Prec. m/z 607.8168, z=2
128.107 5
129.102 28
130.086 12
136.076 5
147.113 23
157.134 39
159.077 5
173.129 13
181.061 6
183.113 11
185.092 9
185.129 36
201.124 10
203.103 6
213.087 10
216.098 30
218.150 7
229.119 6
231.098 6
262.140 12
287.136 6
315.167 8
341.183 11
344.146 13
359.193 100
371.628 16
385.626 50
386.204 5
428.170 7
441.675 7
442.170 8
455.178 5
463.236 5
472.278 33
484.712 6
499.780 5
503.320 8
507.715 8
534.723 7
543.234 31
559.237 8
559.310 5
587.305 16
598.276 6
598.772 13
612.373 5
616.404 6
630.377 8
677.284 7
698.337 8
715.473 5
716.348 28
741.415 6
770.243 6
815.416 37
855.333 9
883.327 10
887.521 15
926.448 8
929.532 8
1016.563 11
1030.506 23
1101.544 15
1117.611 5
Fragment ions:
147.11 → y1 +K
262.14 → y2 +D
359.19 → y3 +P
472.28 → y4 +L
587.31 → y5 +D
716.35 → y6 +E
815.42 → y7 +V
1030.51 → y9 +SQ
1101.54 → y10 +A
185.13 → b2 +IA
129.10 → y1-H2O
130.09 → y1-NH3
341.18 → y3-H2O
698.34 → y6-H2O
926.45 → y8-NH3
463.24 → y8-H2O^2
157.13 → a2
159.08 → internal AS
185.09 → internal PD-CO
201.12 → internal VE-CO
213.09 → internal PD
216.10 → internal SQ
229.12 → internal VE
287.14 → internal ASQ
315.17 → internal SQV
344.15 → internal VED
386.20 → internal ASQV
Proposed peptide: IASQVEDLPDK
Estimated confidence: confident
Molecular formula: C52H87N13O20
Backbone bonds with an ion: 9 of 10
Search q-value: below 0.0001
Source protein: Anaerobic ribonucleoside-triphosphate reductase (nrdD, D5RA83)
Measured neutral mass: 1213.619 Da

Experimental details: Sampled organism(s): Fusobacterium nucleatum subsp. nucleatum ATCC 23726. Recorded for this sample: strain: ATCC 23726; material: cells; genome: NZ_CP028109.1. The protease here was trypsin. The spectra come from Orbitrap Fusion, and fragmentation was by HCD.